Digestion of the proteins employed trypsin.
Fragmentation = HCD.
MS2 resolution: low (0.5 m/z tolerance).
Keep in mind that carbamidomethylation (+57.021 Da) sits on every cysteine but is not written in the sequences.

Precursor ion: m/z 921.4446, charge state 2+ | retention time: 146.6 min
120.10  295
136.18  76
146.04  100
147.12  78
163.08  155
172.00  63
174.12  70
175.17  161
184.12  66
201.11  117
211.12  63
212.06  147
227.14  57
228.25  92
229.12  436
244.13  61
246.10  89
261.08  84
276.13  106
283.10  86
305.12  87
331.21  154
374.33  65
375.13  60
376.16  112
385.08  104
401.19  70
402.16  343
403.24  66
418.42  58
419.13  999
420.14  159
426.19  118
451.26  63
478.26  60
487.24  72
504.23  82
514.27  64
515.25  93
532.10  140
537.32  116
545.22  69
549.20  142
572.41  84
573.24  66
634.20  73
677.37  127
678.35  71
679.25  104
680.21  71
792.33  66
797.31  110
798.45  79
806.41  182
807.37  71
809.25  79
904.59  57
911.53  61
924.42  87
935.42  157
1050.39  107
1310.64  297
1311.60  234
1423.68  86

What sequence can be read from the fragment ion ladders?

From precursor m/z 921.4446 and charge 2+, the neutral mass comes to 1840.875 Da.

The y ions, taken from the C-terminus, build up from water plus a proton (19.018):
y1 175.17: +156.15 = R
y? 331.21: +156.04 = possibly R, or G + V (order not shown)
y? 478.26: +147.05 = F
y? 549.20: +70.94 = A
y? 677.37: +128.17 = K/Q
y? 806.41: +129.04 = E
y? 935.42: +129.01 = E
y? 1050.39: +114.97 = D
y? 1310.64: +260.25 = possibly E + M, or F + L/I, or L/I + M(+15.99), or P + Y (order not shown)
y? 1423.68: +113.04 = L/I
Last y -> MH+ (whole peptide): 418.20 = an unassigned stretch

b ions in order from the N-terminus, measured from a proton (1.007):
b2 229.12: +228.11 = possibly D + L/I, or E + V, or M + P, or N + N (order not shown)
b? 419.13: +190.01 = an unassigned stretch
b? 532.10: +112.97 = L/I
b? 679.25: +147.15 = F
b? 792.33: +113.08 = L/I

Together the steps give <gap 228.11><gap 190.01>LFLDEE(K/Q)AF<gap 156.04>R, with each open stretch written as its mass. L = Leu or Ile.

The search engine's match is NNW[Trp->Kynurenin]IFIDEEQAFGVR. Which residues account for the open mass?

228.11 = NN (calculated 228.086)
190.01 = W[Trp->Kynurenin] (calculated 190.074)
156.04 = GV (calculated 156.090)
Whole peptide: calculated 1840.874 Da, measured 1840.875.

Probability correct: 0.90
Peak identities:
* 419.13 = b3
* 229.12 = b2
* 402.16 = b3-17
* 1310.64 = y11
* 120.10 = Imm-F
* 1311.60 = y11+i
* 806.41 = y7
* 175.17 = y1
* 420.14 = b3+i
* 935.42 = y8
* 331.21 = y3
* 212.06 = b2-17
* 549.20 = y5
* 532.10 = b4
* 677.37 = y6
* 201.11 = a2
* 1050.39 = y9
* 679.25 = b5
* 515.25 = b4-17
* 1423.68 = y12
* 504.23 = a4
* 678.35 = y6+i
* 401.19 = b3-18
* 403.24 = b3-17+i
* 792.33 = b6
* 514.27 = b4-18
* 211.12 = b2-18
* 478.26 = y4